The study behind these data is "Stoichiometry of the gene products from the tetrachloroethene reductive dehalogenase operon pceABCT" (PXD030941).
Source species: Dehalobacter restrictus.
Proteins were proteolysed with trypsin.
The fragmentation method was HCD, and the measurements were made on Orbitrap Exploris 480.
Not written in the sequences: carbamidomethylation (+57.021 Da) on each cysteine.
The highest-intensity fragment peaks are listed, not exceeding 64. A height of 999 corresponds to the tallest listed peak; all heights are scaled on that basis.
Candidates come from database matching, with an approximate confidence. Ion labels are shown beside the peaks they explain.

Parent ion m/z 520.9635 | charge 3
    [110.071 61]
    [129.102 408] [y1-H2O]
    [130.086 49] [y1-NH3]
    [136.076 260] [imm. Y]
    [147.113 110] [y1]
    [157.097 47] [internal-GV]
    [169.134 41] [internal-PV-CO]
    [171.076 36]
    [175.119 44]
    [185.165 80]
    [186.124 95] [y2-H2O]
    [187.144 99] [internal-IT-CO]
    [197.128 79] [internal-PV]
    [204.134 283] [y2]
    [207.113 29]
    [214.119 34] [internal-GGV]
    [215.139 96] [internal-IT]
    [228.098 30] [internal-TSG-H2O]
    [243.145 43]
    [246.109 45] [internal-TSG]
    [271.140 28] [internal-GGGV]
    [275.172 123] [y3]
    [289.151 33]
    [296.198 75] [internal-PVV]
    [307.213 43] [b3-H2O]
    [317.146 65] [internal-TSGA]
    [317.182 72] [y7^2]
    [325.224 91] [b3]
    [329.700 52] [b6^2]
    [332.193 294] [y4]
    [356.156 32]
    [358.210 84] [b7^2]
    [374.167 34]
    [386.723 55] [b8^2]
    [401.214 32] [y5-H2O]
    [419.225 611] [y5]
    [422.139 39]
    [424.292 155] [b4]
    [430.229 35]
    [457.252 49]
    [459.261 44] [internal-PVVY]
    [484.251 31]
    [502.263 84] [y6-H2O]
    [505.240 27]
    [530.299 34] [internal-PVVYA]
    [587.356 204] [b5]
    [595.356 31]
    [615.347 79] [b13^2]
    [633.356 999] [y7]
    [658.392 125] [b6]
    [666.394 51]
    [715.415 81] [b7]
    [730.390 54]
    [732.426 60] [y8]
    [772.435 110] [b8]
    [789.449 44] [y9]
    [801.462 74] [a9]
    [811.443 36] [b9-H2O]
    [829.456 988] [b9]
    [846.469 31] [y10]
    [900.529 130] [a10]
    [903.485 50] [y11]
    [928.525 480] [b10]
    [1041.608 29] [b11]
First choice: KPVVYAGGGVITSGAGK
Certainty: almost certain
Close rivals: none
Modifications: none
Molecular formula: C70H117N19O21
Monoisotopic mass: 1559.8671 Da
Mass error: +1.0 ppm
Explained intensity: 91%
Bonds covered: 14 of 16
Species: Dehalobacter restrictus
Stretches of unproven order: K1-V3